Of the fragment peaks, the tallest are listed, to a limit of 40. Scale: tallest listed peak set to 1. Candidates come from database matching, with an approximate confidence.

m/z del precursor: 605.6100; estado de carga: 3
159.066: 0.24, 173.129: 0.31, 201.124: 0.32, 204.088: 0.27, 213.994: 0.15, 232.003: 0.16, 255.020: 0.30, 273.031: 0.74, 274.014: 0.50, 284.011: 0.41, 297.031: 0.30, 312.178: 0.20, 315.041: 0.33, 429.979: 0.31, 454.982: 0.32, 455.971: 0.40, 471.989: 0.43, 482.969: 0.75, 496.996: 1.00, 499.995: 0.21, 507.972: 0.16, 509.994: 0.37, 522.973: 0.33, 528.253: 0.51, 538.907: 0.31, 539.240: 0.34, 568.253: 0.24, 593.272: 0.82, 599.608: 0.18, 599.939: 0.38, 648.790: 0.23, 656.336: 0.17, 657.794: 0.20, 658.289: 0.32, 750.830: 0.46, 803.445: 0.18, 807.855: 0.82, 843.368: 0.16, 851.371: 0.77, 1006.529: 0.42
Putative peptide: LSNWEPKDDAMSEHR
ID confidence: almost certain, 99%
Mods: none
Formula: C76H115N23O27S
Calculated mass: 1813.8053 Da
Bonds covered: 7 of 14
Source protein: Baculoviral IAP repeat-containing protein 2 (BIRC2, Q13490)
Stretches of unproven order: P6-M11, S12-E13, H14-R15
Fragment annotation: 807.855 is y13 2+, 593.272 is y10 2+, 851.371 is y14 2+, 528.253 is y4, 750.830 is y12 2+, 599.939 is precursor-NH3 3+, 539.240 is y13 3+ isotope, 201.124 is b2, 658.289 is internal PKDDAM, 538.907 is y13 3+, 173.129 is a2, 648.790 is y11-H2O 2+, 657.794 is y11 2+, 312.178 is y2, 599.608 is precursor-H2O 3+

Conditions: This sample is of Homo sapiens origin. The peptides result from digestion with trypsin. The spectra were recorded with HCD fragmentation.